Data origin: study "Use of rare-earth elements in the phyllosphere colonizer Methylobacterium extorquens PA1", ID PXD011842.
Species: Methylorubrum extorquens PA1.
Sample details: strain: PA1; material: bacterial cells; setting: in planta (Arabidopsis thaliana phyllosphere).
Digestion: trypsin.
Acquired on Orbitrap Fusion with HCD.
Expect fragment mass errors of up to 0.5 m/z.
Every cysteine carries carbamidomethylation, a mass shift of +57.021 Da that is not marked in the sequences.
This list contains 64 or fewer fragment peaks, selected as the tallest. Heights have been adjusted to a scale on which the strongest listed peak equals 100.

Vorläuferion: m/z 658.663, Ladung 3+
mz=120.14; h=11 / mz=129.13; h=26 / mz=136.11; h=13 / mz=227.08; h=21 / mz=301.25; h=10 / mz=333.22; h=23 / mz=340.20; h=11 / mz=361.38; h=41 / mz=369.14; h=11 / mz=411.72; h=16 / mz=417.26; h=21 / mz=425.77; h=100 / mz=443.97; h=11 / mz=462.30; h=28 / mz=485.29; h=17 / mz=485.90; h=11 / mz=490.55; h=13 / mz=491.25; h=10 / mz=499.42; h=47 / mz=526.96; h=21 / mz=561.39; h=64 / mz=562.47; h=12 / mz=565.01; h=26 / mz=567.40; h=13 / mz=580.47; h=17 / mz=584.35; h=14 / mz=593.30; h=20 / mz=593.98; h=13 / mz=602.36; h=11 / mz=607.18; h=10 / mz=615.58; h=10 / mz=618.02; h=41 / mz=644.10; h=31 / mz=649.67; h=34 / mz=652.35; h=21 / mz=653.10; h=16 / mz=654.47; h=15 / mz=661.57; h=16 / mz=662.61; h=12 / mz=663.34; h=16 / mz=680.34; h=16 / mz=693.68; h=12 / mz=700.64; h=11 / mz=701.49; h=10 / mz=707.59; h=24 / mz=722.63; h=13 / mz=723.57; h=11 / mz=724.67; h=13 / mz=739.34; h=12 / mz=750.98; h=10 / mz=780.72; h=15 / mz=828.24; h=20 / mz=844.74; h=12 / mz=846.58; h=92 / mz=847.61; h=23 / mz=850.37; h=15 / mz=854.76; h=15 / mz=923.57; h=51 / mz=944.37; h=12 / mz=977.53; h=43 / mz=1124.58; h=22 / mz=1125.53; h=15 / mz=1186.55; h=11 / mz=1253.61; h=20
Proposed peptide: KGDILGHEFMGEVVETGR, 99%
PTMs: none; Formula: C85H136N24O28S; Matched intensity: 53%
Annotation: y(3) at 333.22, y(4) at 462.30, y(5) at 561.39, y(8) at 846.58, y(9) at 977.53, y(10) at 1124.58, y(11) at 1253.61, y(13)++ at 724.67, y(17)++ at 923.57, b(3) at 301.25, b(6) at 584.35, b(7)++ at 361.38, b(8) at 850.37, b(8)++ at 425.77, b(9)++ at 499.42, b(10)++ at 565.01, b(11)++ at 593.30, b(13)++ at 707.59, b(6)-NH3 at 567.40, imm. F at 120.14, y(5) isotope at 562.47, y(8) isotope at 847.61, y(10) isotope at 1125.53